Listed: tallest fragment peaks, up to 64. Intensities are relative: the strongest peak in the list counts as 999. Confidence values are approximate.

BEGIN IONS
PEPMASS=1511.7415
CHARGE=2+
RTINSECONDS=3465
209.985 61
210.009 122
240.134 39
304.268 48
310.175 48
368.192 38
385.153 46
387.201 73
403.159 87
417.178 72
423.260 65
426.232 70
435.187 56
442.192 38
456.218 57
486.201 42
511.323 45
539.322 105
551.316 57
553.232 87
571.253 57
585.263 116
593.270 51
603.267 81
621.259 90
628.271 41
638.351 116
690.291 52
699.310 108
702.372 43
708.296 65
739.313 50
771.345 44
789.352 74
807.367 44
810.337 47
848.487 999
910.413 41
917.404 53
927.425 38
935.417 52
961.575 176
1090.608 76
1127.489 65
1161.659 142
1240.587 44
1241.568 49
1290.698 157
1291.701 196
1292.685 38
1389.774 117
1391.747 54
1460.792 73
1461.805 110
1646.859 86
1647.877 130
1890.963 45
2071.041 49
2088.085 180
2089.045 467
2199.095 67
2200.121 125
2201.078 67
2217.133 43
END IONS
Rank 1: AFSEWSVQPTNEWAVEAEIPLSQLYK
Confidence: confident, 99%
Error: -2.5 ppm; Share of listed intensity explained: 64%; Bond coverage: 17 of 25; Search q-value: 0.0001; Source protein: Putative eukaryotic translation initiation factor 3 subunit 7 (TGGT1_317720, S7UGQ9); Residues whose order the peaks leave open: A1-E4, P9-E12, P20-L21, Y25-K26
Explained peaks:
y2+: 310.175
y3+: 423.260
y4+: 551.316
y5+: 638.351
y7+: 848.487
y8+: 961.575
y9+: 1090.608
y10+: 1161.659
y11+: 1290.698
y12+: 1389.774
y13+: 1460.792
y14+: 1646.859
y18+: 2088.085
b4+: 435.187
b5+: 621.259
b6+: 708.296
b7+: 807.367
b8+: 935.417
y18-NH3+: 2071.041
y19-NH3+: 2199.095
b4-H2O+: 417.178
b5-H2O+: 603.267
b6-H2O+: 690.291
b7-H2O+: 789.352
b8-H2O+: 917.404
a5+: 593.270
int SEW-H2O: 385.153
int SEW: 403.159
int VQPT: 426.232
int PTNE: 442.192
int PLSQL: 539.322
int PTNEW: 628.271
int PTNEWA: 699.310
y11+ isotope: 1291.701
y13+ isotope: 1461.805

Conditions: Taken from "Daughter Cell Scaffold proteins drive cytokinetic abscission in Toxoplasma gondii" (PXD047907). Sample origin: Toxoplasma gondii GT1. Sample details: material: tachyzoites. The peptides come from proteins digested with trypsin. Recorded on Q Exactive.